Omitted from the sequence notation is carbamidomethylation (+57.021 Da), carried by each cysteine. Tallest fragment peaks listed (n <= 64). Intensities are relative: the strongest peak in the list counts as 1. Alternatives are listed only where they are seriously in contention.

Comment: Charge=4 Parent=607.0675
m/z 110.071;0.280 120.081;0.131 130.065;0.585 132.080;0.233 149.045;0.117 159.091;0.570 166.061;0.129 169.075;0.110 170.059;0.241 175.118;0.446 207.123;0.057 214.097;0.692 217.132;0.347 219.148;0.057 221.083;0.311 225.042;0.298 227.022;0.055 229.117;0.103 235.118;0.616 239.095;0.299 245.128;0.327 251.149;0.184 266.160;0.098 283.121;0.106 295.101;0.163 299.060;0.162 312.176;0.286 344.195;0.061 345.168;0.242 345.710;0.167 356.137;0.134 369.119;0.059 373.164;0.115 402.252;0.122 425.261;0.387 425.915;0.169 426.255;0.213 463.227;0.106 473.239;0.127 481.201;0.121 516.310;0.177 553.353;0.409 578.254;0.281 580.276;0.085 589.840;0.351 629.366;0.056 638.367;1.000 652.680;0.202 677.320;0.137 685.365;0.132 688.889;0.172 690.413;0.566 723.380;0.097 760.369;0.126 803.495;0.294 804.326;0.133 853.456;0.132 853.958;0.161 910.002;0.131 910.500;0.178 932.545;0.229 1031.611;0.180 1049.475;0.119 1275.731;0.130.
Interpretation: WWPHLDDVTPFVELHKIHR
Probability correct: 99%
Mods: none
Calculated mass: 2424.2491 Da
Protein match: Isopentenyl-diphosphate delta-isomerase 2 (IDI2, Q9BXS1)
Protein positions: 208-226
Protein's organism: Homo sapiens
Precursor neutral mass: 2424.241 Da
Fragment matches:
m/z 110.071;0.280[immonium H] 120.081;0.131[immonium F] 130.065;0.585[?] 132.080;0.233[?] 149.045;0.117[?] 159.091;0.570[immonium W] 166.061;0.129[?] 169.075;0.110[?] 170.059;0.241[?] 175.118;0.446[y1] 207.123;0.057[internal PH-CO] 214.097;0.692[?] 217.132;0.347[internal PF-CO] 219.148;0.057[?] 221.083;0.311[?] 225.042;0.298[?] 227.022;0.055[?] 229.117;0.103[internal LD] 235.118;0.616[internal PH] 239.095;0.299[?] 245.128;0.327[internal PF] 251.149;0.184[internal HL] 266.160;0.098[internal HK] 283.121;0.106[?] 295.101;0.163[?] 299.060;0.162[?] 312.176;0.286[y2] 344.195;0.061[internal PFV] 345.168;0.242[a2] 345.710;0.167[y5^2] 356.137;0.134[?] 369.119;0.059[?] 373.164;0.115[b2] 402.252;0.122[y6^2] 425.261;0.387[y3] 425.915;0.169[y10^3] 426.255;0.213[?] 463.227;0.106[internal PHLD] 473.239;0.127[internal PFVE] 481.201;0.121[internal HLDD] 516.310;0.177[y8^2] 553.353;0.409[y4] 578.254;0.281[internal PHLDD] 580.276;0.085[?] 589.840;0.351[y9^2] 629.366;0.056[y10-H2O^2] 638.367;1.000[y10^2] 652.680;0.202[y16^3] 677.320;0.137[internal PHLDDV] 685.365;0.132[?] 688.889;0.172[y11^2] 690.413;0.566[y5] 723.380;0.097[internal PFVELH] 760.369;0.126[?] 803.495;0.294[y6] 804.326;0.133[?] 853.456;0.132[y14^2] 853.958;0.161[y14^2 isotope] 910.002;0.131[y15^2] 910.500;0.178[y15^2 isotope] 932.545;0.229[y7] 1031.611;0.180[y8] 1049.475;0.119[b8] 1275.731;0.130[y10].

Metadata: Species sampled: Homo sapiens. Enzymatic digestion was performed using trypsin. Which fragmentation method? HCD.